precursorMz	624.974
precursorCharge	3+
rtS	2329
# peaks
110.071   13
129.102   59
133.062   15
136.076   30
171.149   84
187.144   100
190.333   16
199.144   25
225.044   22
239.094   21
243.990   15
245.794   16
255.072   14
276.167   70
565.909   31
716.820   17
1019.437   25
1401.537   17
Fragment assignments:
276.167  y2
1019.437  y9
716.820  y12^2
199.144  b2
171.149  a2
110.071  immonium H
136.076  immonium Y
Match: VVLEYHLNVNGEDDTR
Conf.: high, 90%
Modifications: none
Elemental formula: C80H125N23O29
Theoretical neutral mass: 1871.9014 Da
Share of listed intensity explained: 45%
From protein: Magnesium-transporting ATPase, P-type 1 (mgtA, Q180M0)
Protein positions: 377-392
Measured neutral mass: 1871.900 Da
Order not shown by the fragments: L3-E4, Y5-L7, N8-D14, T15-R16

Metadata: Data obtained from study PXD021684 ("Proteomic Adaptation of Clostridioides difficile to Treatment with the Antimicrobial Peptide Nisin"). Derived from Clostridioides difficile 630. Protease used: trypsin. How were the ions fragmented? By HCD.